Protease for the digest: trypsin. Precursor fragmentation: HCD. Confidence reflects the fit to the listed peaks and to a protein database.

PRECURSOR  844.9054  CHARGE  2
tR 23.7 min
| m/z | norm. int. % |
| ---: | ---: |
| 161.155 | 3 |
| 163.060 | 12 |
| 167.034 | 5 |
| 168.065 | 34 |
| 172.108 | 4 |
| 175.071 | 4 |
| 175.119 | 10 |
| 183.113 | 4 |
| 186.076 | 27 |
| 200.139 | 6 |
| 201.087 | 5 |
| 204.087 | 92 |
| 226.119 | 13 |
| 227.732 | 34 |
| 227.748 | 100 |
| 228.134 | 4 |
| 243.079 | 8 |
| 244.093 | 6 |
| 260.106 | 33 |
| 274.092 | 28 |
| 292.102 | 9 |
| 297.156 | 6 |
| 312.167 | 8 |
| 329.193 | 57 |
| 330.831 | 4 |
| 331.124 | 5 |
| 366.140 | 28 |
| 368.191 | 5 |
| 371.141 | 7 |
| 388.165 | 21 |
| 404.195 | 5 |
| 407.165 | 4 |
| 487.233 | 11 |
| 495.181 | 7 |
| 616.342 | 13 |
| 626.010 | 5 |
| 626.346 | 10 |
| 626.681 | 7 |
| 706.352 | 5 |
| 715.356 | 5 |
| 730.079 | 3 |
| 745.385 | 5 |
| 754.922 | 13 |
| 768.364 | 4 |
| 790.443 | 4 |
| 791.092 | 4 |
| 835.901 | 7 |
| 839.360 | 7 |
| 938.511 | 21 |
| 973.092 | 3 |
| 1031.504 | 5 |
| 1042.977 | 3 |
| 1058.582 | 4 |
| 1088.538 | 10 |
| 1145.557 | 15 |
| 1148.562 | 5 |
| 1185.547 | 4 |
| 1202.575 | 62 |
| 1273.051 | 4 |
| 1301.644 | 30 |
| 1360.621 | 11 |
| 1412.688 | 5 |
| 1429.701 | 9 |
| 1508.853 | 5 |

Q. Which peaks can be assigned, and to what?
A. 175.12 = y1; 243.08 = b2-NH3; 260.11 = b2; 312.17 = y3-NH3; 329.19 = y3; 371.14 = b3-NH3; 388.17 = b3; 487.23 = b4; 616.34 = y6; 706.35 = y15-H2O^2+; 715.36 = y15^2+; 745.39 = y7; 835.90 = precursor-H2O^2+; 1031.50 = y10; 1088.54 = y11; 1145.56 = y12; 1185.55 = y13-NH3; 1202.58 = y13; 1301.64 = y14; 1360.62 = b14; 1412.69 = y15-NH3; 1429.70 = y15

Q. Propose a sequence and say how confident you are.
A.
1) MQQVGGGGQTESSLPGR (very high)

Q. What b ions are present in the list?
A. b2, b3, b4 and b14.

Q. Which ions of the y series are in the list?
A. y1, y3, y6, y7, y10, y11, y12, y13, y14 and y15.